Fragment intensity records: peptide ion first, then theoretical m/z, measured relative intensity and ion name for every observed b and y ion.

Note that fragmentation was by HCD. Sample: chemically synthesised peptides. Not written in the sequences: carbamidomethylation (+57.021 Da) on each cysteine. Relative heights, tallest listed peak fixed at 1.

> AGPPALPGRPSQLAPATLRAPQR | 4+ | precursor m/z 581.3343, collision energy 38
129.07=0.02 (b2+),
175.12=0.12 (y1+),
226.12=0.05 (b3+),
323.17=0.03 (b4+),
394.21=0.02 (b5+),
400.23=0.02 (y3+),
471.27=0.03 (y4+),
501.28=0.01 (b11++),
505.30=0.03 (y9++),
507.29=0.01 (b6+),
540.82=0.02 (y10++),
573.66=0.02 (y16+++),
606.01=0.49 (y17+++),
643.71=0.15 (y18+++),
661.39=0.02 (y12++),
667.39=0.30 (y19+++),
699.74=1.00 (y20+++),
732.09=0.02 (y21+++),
753.43=0.11 (y14++),
908.52=0.02 (y17++),
962.05=0.02 (b20++)

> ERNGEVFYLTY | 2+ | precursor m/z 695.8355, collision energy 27
182.08=0.38 (y1+),
283.13=0.88 (y2+),
396.21=0.10 (y3+),
416.70=0.06 (b7++),
498.23=0.33 (b8++),
554.77=0.16 (b9++),
559.28=0.03 (y4+),
586.26=0.08 (b5+),
605.30=0.34 (b10++),
685.33=0.23 (b6+),
832.39=0.53 (b7+),
995.46=0.86 (b8+),
1108.54=1.00 (b9+),
1209.59=0.15 (b10+)

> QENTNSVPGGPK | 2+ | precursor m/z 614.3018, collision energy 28
147.11=0.10 (y1+),
244.17=0.10 (y2+),
258.11=0.19 (b2+),
301.19=0.04 (y3+),
358.21=0.07 (y4+),
372.15=0.05 (b3+),
455.26=1.00 (y5+),
554.33=0.14 (y6+),
641.36=0.30 (y7+),
755.40=0.28 (y8+),
856.45=0.14 (y9+),
970.50=0.26 (y10+)

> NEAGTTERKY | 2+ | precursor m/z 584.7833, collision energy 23
182.08=0.59 (y1+),
244.09=0.89 (b2+),
310.18=0.08 (y2+),
315.13=0.46 (b3+),
372.15=0.23 (b4+),
463.24=0.93 (y8++),
466.28=0.21 (y3+),
473.20=0.11 (b5+),
494.25=0.50 (b9++),
527.76=0.41 (y9++),
696.37=0.25 (y5+),
703.29=0.09 (b7+),
797.42=0.24 (y6+),
854.44=0.86 (y7+),
925.47=1.00 (y8+)

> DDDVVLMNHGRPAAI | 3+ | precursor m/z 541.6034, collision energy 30
132.10=0.15 (y1+),
231.06=0.48 (b2+),
346.09=0.58 (b3+),
361.21=0.10 (y7++),
371.23=0.11 (y4+),
418.23=0.09 (y8++),
445.16=0.09 (b4+),
483.75=0.34 (y9++),
540.29=0.75 (y10++),
584.35=0.25 (y6+),
589.83=1.00 (y11++),
639.36=0.37 (y12++),
696.87=0.60 (y13++),
721.41=0.11 (y7+),
835.45=0.10 (y8+),
966.49=0.13 (y9+)

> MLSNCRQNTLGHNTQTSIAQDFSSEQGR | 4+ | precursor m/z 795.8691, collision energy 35
175.12=0.22 (y1+),
232.14=0.13 (y2+),
245.13=0.17 (b2+),
332.16=0.04 (b3+),
360.20=0.30 (y3+),
489.24=0.18 (y4+),
543.25=0.03 (b14+++),
553.25=0.03 (b9++),
576.27=0.50 (y5+),
663.31=1.00 (y6+),
706.83=0.12 (b12++),
762.34=0.07 (b6+),
763.85=0.24 (b13++),
764.36=0.21 (y21+++),
810.37=0.74 (y7+),
814.38=0.22 (b14++),
878.40=0.24 (b15++),
890.40=0.08 (b7+),
912.42=0.04 (y24+++),
925.40=0.63 (y8+),
928.93=0.10 (b16++),
950.44=0.06 (y25+++),
972.44=0.12 (b17++),
1004.44=0.07 (b8+),
1038.49=0.04 (y19++),
1053.46=0.23 (y9+),
1064.50=0.06 (b19++),
1105.49=0.08 (b9+),
1124.50=0.21 (y10+),
1218.57=0.15 (b10+),
1275.59=0.18 (b11+),
1324.61=0.04 (y12+),
1412.65=0.10 (b12+),
1526.70=0.03 (b13+)

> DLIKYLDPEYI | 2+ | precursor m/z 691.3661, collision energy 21
132.10=0.25 (y1+),
229.12=0.24 (b2+),
295.17=0.79 (y2+),
342.20=0.09 (b3+),
479.77=0.04 (b8++),
521.26=0.38 (y4+),
544.29=0.09 (b9++),
577.31=0.04 (y9++),
625.82=0.23 (b10++),
633.36=0.07 (b5+),
636.29=0.28 (y5+),
746.44=0.28 (b6+),
861.47=0.45 (b7+),
912.43=0.03 (y7+),
1040.53=0.13 (y8+),
1087.57=1.00 (b9+),
1153.61=0.07 (y9+),
1250.63=0.07 (b10+)

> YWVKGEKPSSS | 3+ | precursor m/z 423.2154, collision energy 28
193.08=0.06 (y2+),
280.11=0.02 (y3+),
346.17=0.01 (y7++),
350.15=0.21 (b2+),
377.17=0.44 (y4+),
382.19=0.02 (b6++),
410.21=0.85 (y8++),
449.22=0.01 (b3+),
459.75=0.59 (y9++),
505.26=0.15 (y5+),
552.79=0.96 (y10++),
634.33=0.06 (b5+),
691.33=1.00 (y7+),
819.42=0.55 (y8+),
918.49=0.09 (y9+)

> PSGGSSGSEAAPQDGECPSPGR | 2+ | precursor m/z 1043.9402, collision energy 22
175.12=0.04 (y1+),
329.19=0.15 (y3+),
386.17=0.07 (b5+),
513.28=0.21 (y5+),
617.25=0.04 (b8+),
673.31=0.13 (y6+),
746.30=0.14 (b9+),
817.33=0.18 (b10+),
859.37=0.47 (y8+),
888.37=0.77 (b11+),
951.90=0.13 (y20++),
974.40=0.08 (y9+),
995.41=0.03 (y21++),
1113.48=0.04 (b13+),
1199.51=1.00 (y11+),
1228.51=0.32 (b14+),
1270.55=0.22 (y12+),
1341.59=0.15 (y13+),
1414.57=0.07 (b16+),
1470.63=0.06 (y14+),
1574.60=0.06 (b17+),
1614.68=0.04 (y16+)

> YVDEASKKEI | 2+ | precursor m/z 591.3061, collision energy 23
261.14=0.10 (y2+),
263.14=0.36 (b2+),
378.17=0.19 (b3+),
460.24=0.33 (y8++),
509.77=0.11 (y9++),
525.76=0.54 (b9++),
604.37=0.13 (y5+),
675.40=0.18 (y6+),
804.45=0.16 (y7+),
919.47=1.00 (y8+),
921.47=0.24 (b8+)

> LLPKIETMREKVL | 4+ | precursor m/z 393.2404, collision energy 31
132.10=0.42 (y1+),
227.18=0.18 (b2+),
231.17=0.14 (y2+),
416.24=0.05 (y10+++),
438.75=0.09 (y7++),
448.60=1.00 (y11+++),
486.29=0.07 (y12+++),
503.27=0.17 (y8++),
559.82=0.44 (y9++),
623.86=0.59 (y10++),
672.39=0.29 (y11++),
876.50=0.17 (y7+),
1005.54=0.28 (y8+),
1118.62=0.10 (y9+)

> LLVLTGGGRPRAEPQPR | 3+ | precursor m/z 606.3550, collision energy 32
175.12=0.24 (y1+),
227.18=0.94 (b2+),
272.17=0.07 (y2+),
326.24=0.36 (b3+),
439.33=0.04 (b4+),
475.76=0.15 (y8++),
497.28=0.32 (y4+),
560.85=0.06 (b11++),
610.83=0.09 (y11++),
639.34=0.46 (y12++),
660.89=0.30 (b13++),
689.87=0.94 (y13++),
697.36=0.06 (y6+),
746.41=1.00 (y14++),
773.45=0.19 (b15++),
795.94=0.83 (y15++),
852.49=0.12 (y16++)

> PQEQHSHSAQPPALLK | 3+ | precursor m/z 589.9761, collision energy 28
147.11=0.60 (y1+),
226.12=0.46 (b2+),
260.20=0.30 (y2+),
355.16=0.16 (b3+),
422.69=0.45 (b7++),
466.20=0.61 (b8++),
501.72=0.38 (b9++),
531.31=0.21 (y10++),
565.75=0.93 (b10++),
574.82=0.14 (y11++),
638.42=1.00 (y6+),
643.35=0.19 (y12++),
698.32=0.65 (b13++),
754.87=0.74 (b14++),
771.90=0.85 (y14++),
811.41=0.20 (b15++),
835.93=0.69 (y15++),
924.55=0.41 (y9+),
1130.50=0.20 (b10+)